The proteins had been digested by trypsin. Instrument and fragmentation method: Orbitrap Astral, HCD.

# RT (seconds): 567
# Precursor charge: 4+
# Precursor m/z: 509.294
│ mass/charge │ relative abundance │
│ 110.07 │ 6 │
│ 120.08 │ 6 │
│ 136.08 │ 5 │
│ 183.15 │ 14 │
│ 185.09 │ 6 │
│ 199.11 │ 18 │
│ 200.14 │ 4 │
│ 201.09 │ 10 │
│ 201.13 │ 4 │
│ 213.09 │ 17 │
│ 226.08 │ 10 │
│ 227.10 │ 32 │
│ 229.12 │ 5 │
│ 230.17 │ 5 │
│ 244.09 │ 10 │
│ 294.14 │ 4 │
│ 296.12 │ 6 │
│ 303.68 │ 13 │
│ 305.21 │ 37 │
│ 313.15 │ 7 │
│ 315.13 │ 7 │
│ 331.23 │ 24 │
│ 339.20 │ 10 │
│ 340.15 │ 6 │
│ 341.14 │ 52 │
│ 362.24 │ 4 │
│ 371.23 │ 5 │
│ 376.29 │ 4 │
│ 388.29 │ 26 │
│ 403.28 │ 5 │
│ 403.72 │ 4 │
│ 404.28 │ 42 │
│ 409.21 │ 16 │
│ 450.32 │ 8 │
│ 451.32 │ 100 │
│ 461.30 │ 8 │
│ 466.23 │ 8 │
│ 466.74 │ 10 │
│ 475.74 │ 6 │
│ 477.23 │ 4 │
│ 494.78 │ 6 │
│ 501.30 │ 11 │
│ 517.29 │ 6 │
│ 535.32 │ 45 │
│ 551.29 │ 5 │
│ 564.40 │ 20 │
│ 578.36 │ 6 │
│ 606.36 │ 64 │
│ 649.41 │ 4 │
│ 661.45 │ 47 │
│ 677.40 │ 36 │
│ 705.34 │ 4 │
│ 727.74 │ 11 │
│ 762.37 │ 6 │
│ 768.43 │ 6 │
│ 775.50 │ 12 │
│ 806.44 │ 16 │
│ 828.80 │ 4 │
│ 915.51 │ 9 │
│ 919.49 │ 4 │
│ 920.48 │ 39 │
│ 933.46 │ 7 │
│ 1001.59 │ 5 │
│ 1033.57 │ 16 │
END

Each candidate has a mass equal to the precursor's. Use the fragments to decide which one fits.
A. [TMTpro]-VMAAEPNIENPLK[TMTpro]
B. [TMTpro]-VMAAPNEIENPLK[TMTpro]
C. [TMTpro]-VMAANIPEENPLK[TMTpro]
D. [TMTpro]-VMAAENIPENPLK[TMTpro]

D: [TMTpro]-VMAAENIPENPLK[TMTpro].

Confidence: near certain, 99%
Fragment matches:
451.32	y1
606.36	b3
341.14	int. PEN
661.45	y3
535.32	b2
404.28	b1
920.48	b6
305.21	tag ion
677.40	b4
227.10	int. PE
331.23	y3²⁺
564.40	y2
199.11	int. PE-CO
806.44	b5
1033.57	b7
775.50	y4
501.30	y6²⁺
201.09	int. AE
226.08	int. EN-H2O
244.09	int. EN
315.13	int. AEN
578.36	a3
1001.59	y6
551.29	int. PENPL
376.29	a1
649.41	a4